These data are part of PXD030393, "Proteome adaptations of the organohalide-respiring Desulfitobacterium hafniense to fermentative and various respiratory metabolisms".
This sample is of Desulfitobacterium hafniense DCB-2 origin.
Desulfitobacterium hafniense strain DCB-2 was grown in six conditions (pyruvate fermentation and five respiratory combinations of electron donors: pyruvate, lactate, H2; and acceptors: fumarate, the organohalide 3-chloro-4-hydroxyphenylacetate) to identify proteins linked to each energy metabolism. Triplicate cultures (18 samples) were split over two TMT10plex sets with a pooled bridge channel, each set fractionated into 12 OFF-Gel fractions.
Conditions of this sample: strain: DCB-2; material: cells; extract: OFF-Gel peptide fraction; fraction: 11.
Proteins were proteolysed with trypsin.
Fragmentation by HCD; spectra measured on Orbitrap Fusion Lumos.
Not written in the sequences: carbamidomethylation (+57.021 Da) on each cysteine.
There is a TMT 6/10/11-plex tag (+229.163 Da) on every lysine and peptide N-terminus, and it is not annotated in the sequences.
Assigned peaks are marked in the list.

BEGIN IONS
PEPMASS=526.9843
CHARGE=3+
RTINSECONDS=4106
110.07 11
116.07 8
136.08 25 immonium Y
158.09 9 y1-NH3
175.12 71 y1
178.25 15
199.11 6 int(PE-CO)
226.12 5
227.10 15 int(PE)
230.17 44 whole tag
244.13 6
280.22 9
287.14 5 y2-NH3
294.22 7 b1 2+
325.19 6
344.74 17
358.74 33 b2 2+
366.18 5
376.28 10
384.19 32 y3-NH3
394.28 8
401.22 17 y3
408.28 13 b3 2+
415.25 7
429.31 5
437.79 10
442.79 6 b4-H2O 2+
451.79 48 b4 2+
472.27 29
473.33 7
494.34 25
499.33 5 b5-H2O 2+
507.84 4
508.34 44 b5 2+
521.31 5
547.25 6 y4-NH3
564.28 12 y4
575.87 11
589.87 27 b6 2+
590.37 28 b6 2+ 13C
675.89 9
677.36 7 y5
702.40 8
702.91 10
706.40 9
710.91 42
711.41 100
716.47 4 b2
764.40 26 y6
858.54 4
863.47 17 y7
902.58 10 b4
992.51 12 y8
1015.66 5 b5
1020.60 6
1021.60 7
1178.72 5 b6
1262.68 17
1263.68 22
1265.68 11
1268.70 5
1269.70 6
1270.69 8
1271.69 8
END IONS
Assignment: KQ(+0.98)VSIYPER
Confidence in the match: confident
Calculated mass: 1577.9183 Da
Error: +8.1 ppm
Share of listed intensity explained: 53%
Cleavages seen: 7 of 8
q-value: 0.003
Protein: Large ribosomal subunit protein bL27 (rpmA, B8FUS1)
Residues: 85-93
Observed mass: 1577.931 Da
Order not shown by the fragments: P7-E8